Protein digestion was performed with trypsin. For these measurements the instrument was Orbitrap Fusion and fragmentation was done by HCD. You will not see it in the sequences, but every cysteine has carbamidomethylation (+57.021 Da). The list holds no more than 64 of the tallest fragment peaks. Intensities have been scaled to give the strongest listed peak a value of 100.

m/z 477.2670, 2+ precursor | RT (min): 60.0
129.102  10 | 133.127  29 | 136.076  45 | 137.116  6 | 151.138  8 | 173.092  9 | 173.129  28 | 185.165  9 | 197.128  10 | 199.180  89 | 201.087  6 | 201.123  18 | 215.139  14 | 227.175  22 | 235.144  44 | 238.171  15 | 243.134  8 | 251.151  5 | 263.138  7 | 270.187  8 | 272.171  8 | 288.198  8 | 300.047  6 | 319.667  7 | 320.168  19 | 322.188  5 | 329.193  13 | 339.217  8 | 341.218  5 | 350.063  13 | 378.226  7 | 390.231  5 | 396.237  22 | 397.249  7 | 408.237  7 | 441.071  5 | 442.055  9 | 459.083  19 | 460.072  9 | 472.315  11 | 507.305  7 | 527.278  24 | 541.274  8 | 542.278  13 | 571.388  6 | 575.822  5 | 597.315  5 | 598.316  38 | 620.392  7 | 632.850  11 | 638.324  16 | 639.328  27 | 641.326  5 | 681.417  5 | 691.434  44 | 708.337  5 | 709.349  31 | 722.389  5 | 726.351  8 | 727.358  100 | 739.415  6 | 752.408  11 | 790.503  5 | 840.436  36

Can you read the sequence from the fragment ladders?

The precursor at m/z 477.2670, charge 2+, has a neutral mass of 952.519 Da.

The y ions, taken from the C-terminus, build up from water plus a proton (19.018):
y1 151.138: +132.120 = K(+4.03)
y2 238.171: +87.033 = S
y3 339.217: +101.046 = T
y4 396.237: +57.020 = G
y5 527.278: +131.041 = M
y6 598.316: +71.038 = A
y7 727.358: +129.042 = E
y8 840.436: +113.078 = L/I
From the final y ion to the full peptide (MH+): 113.09 = L/I

The matched sequence, LLEAMGTSK(+4), has a theoretical mass of 952.520 Da. Telling L from I takes more than these masses.

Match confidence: 99%
Peak assignments:
y1-H2O	133.127
y1	151.138
EA-CO internal	173.092
a2	199.180
EA internal	201.087
LE-CO internal	215.139
b2	227.175
y2	238.171
LE internal	243.134
y3-NH3	322.188
y3	339.217
y4-H2O	378.226
y4	396.237
y5	527.278
y6	598.316
y7-H2O	709.349
y7	727.358
y8	840.436